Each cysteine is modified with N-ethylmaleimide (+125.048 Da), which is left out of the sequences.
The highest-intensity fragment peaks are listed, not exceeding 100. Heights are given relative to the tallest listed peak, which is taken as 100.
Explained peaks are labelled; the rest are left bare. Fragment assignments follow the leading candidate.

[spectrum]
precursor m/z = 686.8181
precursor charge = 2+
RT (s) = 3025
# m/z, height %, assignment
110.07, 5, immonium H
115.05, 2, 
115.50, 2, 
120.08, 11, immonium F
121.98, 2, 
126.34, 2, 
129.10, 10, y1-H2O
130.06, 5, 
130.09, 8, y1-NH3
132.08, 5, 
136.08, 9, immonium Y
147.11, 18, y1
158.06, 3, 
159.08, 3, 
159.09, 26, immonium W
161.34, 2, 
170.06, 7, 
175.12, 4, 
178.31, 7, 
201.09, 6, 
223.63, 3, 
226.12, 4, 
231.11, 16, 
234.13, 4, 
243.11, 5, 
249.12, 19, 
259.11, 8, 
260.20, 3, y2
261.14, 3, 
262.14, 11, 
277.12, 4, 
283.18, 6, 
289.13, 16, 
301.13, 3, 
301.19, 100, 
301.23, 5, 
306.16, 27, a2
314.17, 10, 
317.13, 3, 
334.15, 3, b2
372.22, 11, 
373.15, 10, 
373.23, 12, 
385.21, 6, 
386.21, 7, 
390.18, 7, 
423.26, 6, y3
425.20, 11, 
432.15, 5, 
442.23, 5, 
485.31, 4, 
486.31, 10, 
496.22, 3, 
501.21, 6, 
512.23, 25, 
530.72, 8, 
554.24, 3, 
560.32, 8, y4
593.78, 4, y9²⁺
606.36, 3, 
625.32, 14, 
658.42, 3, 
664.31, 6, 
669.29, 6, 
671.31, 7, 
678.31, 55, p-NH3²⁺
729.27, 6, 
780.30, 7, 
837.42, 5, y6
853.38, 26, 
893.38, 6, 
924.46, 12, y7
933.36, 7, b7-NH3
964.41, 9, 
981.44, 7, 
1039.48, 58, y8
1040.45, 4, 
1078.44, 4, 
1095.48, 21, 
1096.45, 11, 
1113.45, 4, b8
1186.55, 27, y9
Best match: WFDSNYHYIK
Posterior probability: 0.99
Molecular formula: C67H85N15O17
Monoisotopic mass: 1371.6248 Da
Precursor error: -2.3 ppm
Matched intensity: 36%
Bond coverage: 8 of 9
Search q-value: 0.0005
Precursor neutral mass: 1371.622 Da
Residues whose order the peaks leave open: N5-Y6

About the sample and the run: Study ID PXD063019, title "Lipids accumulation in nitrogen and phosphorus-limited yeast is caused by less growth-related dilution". The study's record names Yarrowia lipolytica and Rhodotorula toruloides. Sample conditions: strain: IFO0880; material: cells; method: label-free data-dependent acquisition, Orbitrap Fusion Lumos. Proteins were digested with trypsin. Which fragmentation method? HCD.